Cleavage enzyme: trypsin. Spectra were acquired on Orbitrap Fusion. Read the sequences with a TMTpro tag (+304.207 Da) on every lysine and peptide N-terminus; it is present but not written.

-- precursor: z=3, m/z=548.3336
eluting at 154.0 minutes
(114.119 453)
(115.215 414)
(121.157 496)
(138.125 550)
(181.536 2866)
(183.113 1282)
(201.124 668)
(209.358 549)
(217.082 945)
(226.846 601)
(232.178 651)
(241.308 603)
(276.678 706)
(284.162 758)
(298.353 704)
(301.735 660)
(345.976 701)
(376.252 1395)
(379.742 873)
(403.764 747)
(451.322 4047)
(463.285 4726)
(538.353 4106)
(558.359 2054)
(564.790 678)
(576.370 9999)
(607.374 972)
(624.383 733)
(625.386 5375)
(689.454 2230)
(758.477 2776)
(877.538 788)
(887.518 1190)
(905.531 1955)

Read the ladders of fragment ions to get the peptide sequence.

The precursor m/z of 548.3336 at charge 3+ translates to a neutral mass of 1641.979 Da.

Beginning at water plus a proton (19.018), read the y ions from the C-terminus:
y1 451.322: +432.304 = K(+304.21)
y2 538.353: +87.031 = S
y3 625.386: +87.033 = S
From the final y ion to the whole peptide (MH+): 1017.60 = an open gap

b ions: N-terminus first, starting mass one proton (1.007):
b1 376.252: +375.245 = A with the terminal +304.21
b2 463.285: +87.033 = S
b3 576.370: +113.085 = L/I
b4 689.454: +113.084 = L/I
b6 905.531: +216.077 = tentatively C + L/I, or D + T, or E + S, order unknown

b 905.531 plus y 625.386 differs from the neutral mass plus two protons by 113.08 = L/I

These singly charged ions give only part of the sequence: ASLL[216.077]LSSK. Mass does not tell L from I, so L stands for either.

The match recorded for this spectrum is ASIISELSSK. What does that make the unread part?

Gap 216.077 -> SE (216.075)
Total: 1641.980 Da calculated, 1641.979 Da from the precursor.

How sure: 0.99
Explained peaks:
mz,ion
183.113,int SI-H2O
201.124,int SI
217.082,int SE
376.252,b1
451.322,y1
463.285,b2
538.353,y2
558.359,b3-H2O
576.370,b3
607.374,y3-H2O
625.386,y3
689.454,b4
758.477,b5-H2O
877.538,a6
887.518,b6-H2O
905.531,b6